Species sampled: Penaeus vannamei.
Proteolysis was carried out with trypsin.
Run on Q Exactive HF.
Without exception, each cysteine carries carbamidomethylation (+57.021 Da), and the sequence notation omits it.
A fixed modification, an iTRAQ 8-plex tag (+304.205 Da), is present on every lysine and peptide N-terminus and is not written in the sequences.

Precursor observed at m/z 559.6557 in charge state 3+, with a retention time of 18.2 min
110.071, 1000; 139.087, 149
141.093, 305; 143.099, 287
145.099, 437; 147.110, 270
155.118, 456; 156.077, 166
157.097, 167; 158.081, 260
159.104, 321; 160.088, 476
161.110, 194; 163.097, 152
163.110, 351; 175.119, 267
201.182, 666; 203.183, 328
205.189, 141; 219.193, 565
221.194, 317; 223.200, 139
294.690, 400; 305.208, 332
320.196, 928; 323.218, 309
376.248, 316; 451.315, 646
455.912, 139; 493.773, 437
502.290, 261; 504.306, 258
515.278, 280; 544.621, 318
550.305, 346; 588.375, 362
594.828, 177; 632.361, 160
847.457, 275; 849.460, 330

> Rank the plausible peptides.
AQQTNIEHK
Confidence: 0.99

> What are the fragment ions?
Imm-H at 110.071 | y2^2 at 294.690 | intact tag at 305.208 | b1 at 376.248 | y1 at 451.315 | b2 at 504.306 | y2 at 588.375 | b3 at 632.361 | b5 at 847.457

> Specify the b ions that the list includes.
b1, b2, b3 and b5.